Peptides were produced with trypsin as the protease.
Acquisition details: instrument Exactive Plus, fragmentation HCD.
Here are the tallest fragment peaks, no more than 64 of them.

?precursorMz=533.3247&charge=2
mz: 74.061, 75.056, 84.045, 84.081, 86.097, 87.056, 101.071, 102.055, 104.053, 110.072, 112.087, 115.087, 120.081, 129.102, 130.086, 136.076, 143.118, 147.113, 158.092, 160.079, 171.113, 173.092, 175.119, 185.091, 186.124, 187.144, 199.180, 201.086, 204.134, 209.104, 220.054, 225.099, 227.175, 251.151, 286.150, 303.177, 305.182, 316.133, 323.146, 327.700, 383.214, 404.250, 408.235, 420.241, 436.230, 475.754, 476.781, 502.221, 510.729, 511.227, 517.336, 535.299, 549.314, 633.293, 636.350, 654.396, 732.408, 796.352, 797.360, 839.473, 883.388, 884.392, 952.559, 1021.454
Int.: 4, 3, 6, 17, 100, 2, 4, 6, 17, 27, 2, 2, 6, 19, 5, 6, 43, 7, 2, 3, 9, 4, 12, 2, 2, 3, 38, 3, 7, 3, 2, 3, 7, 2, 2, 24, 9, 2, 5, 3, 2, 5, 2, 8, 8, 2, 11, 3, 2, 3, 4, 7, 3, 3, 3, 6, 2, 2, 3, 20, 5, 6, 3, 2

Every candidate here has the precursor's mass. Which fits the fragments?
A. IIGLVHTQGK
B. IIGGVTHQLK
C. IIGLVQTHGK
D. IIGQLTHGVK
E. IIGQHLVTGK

Pick E, IIGQHLVTGK.

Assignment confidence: 0.99
Peak assignments:
74.06 → immonium T
84.05 → immonium Q-NH3
84.08 → immonium K-NH3
86.10 → immonium L/I
101.07 → immonium Q
110.07 → immonium H
129.10 → y1-H2O+
130.09 → y1-NH3+
143.12 → internal-IG-CO
147.11 → y1+
171.11 → internal-IG
186.12 → y2-H2O+
199.18 → a2+
204.13 → y2+
227.18 → b2+
251.15 → internal-HL
305.18 → y3+
323.15 → internal-GQH
327.70 → y6++
383.21 → y7-NH3++
404.25 → y4+
420.24 → y8++
436.23 → internal-IGQH
476.78 → y9++
517.34 → y5+
549.31 → b5+
654.40 → y6+
839.47 → y8+
952.56 → y9+